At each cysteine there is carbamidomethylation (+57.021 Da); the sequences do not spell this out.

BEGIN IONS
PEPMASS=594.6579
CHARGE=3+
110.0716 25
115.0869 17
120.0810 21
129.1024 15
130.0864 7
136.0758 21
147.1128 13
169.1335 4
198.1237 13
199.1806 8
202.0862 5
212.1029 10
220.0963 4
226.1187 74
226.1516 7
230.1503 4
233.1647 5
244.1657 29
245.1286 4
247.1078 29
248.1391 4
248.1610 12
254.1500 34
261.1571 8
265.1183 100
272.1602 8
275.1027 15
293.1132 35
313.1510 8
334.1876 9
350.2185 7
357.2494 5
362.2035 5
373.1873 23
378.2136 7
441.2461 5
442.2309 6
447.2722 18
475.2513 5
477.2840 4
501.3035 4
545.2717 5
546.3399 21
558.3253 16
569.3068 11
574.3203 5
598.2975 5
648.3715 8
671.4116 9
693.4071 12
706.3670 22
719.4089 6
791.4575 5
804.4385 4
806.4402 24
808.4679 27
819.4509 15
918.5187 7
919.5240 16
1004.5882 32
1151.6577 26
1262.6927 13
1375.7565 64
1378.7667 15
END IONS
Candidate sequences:
  EYLPQFPVHLVPNTK (99%)
Modifications: none
Calculated monoisotopic mass: 1780.9512 Da
Precursor mass error: +0.4 ppm
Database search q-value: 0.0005
Taxon: Spodoptera frugiperda
Neutral mass: 1780.952 Da
Stretches of unproven order: E1-Y2, L3-Q5, P7-V8, V11-P12
Assignments:
110.07: Imm-H
120.08: Imm-F
129.10: y1-H2O
130.09: y1-NH3
136.08: Imm-Y
147.11: y1
230.15: y2-H2O
248.16: y2
265.12: a2
275.10: b2-H2O
293.11: b2
313.15: PNT internal
334.19: PVH internal
350.22: VHL internal
362.20: y3
373.19: PQF internal
441.25: y4-H2O
442.23: y4-NH3
447.27: PVHL internal
546.34: PVHLV internal
558.33: y5
569.31: PQFPV internal
671.41: y6
706.37: PQFPVH internal
808.47: y7
1004.59: y9
1151.66: y10
1262.69: y11-NH3

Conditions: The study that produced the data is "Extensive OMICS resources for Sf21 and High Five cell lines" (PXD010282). The study covers Spodoptera frugiperda and Trichoplusia ni. Conditions of this sample: strain: Sf21; material: cells; extract: tryptic peptides, high pH reversed-phase prefractionated; method: MaxQuant Andromeda peak list, HCD FTMS. Peptides were produced with trypsin as the protease. Multiply charged fragments may be listed at their singly charged m/z, since the data were charge-deconvoluted.